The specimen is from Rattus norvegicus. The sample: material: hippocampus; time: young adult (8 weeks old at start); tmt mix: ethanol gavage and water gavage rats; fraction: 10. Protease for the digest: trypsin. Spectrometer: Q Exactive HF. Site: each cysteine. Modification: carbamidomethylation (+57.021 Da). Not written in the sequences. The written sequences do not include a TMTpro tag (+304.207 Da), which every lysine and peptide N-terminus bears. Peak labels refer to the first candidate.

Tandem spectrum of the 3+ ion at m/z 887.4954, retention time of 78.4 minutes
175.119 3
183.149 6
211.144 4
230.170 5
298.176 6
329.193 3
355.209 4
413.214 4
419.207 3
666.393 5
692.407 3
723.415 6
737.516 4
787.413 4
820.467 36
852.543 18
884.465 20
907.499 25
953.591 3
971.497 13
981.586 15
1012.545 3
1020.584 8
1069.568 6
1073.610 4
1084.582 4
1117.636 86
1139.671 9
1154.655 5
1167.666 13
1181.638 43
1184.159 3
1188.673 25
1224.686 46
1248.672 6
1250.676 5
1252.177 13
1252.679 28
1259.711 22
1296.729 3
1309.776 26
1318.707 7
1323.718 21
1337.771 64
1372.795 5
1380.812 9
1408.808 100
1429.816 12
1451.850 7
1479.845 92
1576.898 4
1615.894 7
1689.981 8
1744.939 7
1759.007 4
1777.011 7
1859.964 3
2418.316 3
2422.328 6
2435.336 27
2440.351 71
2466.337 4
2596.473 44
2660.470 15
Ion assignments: {"1408.808": "b7", "1479.845": "b8", "1117.636": "y11-CH4SO", "1337.771": "b6", "1224.686": "b5", "1181.638": "y11", "820.467": "y8-CH4SO", "1252.679": "y12", "1309.776": "a6", "907.499": "y9-CH4SO", "1188.673": "y12-CH4SO", "1259.711": "y13-CH4SO", "1323.718": "y13", "884.465": "y8", "852.543": "b2", "2660.470": "precursor", "981.586": "b3", "1167.666": "b4", "971.497": "y9", "1429.816": "y15-CH4SO", "1139.671": "a4", "1380.812": "a7", "1689.981": "b10", "1020.584": "y10-CH4SO", "1615.894": "y16-CH4SO", "1777.011": "b11", "1451.850": "a8", "1744.939": "y17-CH4SO", "183.149": "internal-PI-CO", "298.176": "internal-PIS", "723.415": "y7-CH4SO", "1372.795": "y14-CH4SO", "666.393": "y6-CH4SO", "355.209": "y3-CH4SO", "787.413": "y7", "211.144": "internal-PI", "1576.898": "b9", "1084.582": "y10", "1759.007": "b11-H2O", "737.516": "b1", "175.119": "y1", "419.207": "y3", "1859.964": "y18-CH4SO", "953.591": "a3"}
Likeliest peptide: KDEWGLAAPISPGPLTPM(+15.99)R, very high
Mods: oxidation on M18
Chemical formula: C108[13C]14H196N26[15N]4O33S
Precursor mass error: -0.3 ppm
Bond coverage: 14 of 18
Protein match: Microtubule-associated protein 2 (Map2, P15146)
Species: Rattus norvegicus
Observed mass: 2659.464 Da
Stretches of unproven order: G13-T16, P17-M18